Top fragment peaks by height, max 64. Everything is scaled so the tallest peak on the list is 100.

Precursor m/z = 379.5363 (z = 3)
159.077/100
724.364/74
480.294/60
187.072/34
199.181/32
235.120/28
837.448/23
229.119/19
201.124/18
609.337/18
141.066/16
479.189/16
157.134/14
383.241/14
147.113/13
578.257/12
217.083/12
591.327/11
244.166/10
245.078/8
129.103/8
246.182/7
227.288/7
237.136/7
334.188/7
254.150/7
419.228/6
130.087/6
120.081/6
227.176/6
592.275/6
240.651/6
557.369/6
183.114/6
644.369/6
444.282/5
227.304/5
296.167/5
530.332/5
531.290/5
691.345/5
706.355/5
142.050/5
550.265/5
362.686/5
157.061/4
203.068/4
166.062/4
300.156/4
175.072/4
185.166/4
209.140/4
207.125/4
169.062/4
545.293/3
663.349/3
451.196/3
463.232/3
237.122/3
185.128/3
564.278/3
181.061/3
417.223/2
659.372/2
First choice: DAILDEPHVK (firm, 99%)
Modifications: none
Theoretical neutral mass: 1135.5873 Da
Mass error: -0.2 ppm
Intensity explained: 78%
Observed mass: 1135.587 Da
Order not shown by the fragments: D1-A2
Fragment annotation: y1-H2O 129.103 | y1-NH3 130.087 | y1 147.113 | internal AI-CO 157.134 | a2 159.077 | b2-H2O 169.062 | internal AI 185.128 | b2 187.072 | internal IL-CO 199.181 | internal LD-CO 201.124 | internal PH-CO 207.125 | internal HV-CO 209.140 | internal DE-CO 217.083 | internal IL 227.176 | internal LD 229.119 | internal PH 235.120 | internal HV 237.136 | y4++ 240.651 | internal DE 245.078 | y2 246.182 | y5-H2O++ 296.167 | b3 300.156 | internal PHV 334.188 | y6++ 362.686 | y3 383.241 | y7++ 419.228 | internal EPHV 463.232 | internal DEPH 479.189 | y4 480.294 | y5-H2O 591.327 | y5 609.337 | y6-H2O 706.355 | y6 724.364 | y7 837.448

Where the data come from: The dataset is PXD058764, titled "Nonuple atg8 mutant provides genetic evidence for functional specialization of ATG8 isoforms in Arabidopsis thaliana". This sample is of Arabidopsis thaliana origin. The sample was digested using trypsin. These are HCD spectra acquired on Orbitrap Exploris 480.